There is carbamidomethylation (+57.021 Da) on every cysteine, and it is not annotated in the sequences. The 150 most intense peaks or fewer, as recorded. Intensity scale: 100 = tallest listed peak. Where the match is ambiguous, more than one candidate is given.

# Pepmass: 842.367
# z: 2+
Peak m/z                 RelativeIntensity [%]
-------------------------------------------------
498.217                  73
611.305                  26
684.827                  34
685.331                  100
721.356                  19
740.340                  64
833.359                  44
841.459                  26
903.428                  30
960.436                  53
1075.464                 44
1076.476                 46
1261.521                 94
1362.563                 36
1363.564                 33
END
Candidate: TGYTGEDGYEIYCR, almost certain, 99%
Molecular formula: C72H102N18O27S
Cleavages seen: 8 of 13
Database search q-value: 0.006
Precursor neutral mass: 1682.719 Da
Explained peaks:
y_10 1261.52
y_3 498.22
y_5 740.34
y_7 960.44
y_8 13C 1076.48
precursor-H2O++ 833.36
y_8 1075.46
y_11 1362.56
y_11 13C 1363.56
y_6 903.43
y_4 611.31

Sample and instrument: Enzymatic digestion was performed using trypsin.